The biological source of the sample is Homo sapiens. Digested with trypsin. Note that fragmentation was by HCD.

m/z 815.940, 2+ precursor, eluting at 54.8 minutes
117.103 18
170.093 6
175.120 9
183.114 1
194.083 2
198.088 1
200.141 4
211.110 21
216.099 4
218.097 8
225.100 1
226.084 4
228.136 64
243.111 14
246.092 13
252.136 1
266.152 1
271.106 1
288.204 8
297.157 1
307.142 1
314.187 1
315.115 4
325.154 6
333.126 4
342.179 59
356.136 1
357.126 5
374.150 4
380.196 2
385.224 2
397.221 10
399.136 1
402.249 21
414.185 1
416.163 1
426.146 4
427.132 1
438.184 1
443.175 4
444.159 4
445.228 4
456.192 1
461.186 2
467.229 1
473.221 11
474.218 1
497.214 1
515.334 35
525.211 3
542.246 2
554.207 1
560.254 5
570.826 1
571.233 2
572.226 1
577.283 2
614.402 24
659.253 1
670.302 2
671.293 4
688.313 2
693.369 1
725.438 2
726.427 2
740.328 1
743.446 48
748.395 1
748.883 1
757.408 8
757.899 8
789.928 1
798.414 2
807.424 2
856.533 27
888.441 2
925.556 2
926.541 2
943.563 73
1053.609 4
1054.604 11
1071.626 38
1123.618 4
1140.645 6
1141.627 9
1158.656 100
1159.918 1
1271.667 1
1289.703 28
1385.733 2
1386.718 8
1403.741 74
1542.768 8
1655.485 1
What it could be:
1. VQNMSQSIEVLNLR: near certain, 99%
PTMs: none | Explained intensity: 85% | Cleavages seen: 12 of 13 | Organism: Homo sapiens | Residues whose order the peaks leave open: V1-Q2
Ion assignments:
175.120: y1
288.204: y2
402.249: y3
515.334: y4
614.402: y5
743.446: y6
856.533: y7
943.563: y8
1071.626: y9
1158.656: y10
1289.703: y11
1403.741: y12
228.136: b2
342.179: b3
473.221: b4
560.254: b5
688.313: b6
385.224: y3-NH3
725.438: y6-H2O
925.556: y8-H2O
926.541: y8-NH3
1053.609: y9-H2O
1054.604: y9-NH3
1140.645: y10-H2O
1141.627: y10-NH3
570.826: y10-H2O++
1385.733: y12-H2O
1386.718: y12-NH3
693.369: y12-H2O++
211.110: b2-NH3
325.154: b3-NH3
456.192: b4-NH3
542.246: b5-H2O
670.302: b6-H2O
671.293: b6-NH3
200.141: a2
314.187: a3
445.228: a4
807.424: prec-NH3++
198.088: int SQ-H2O
216.099: int SQ
218.097: int NM-CO
243.111: int QN
246.092: int NM
315.115: int NMS-H2O
333.126: int NMS
374.150: int QNM
461.186: int QNMS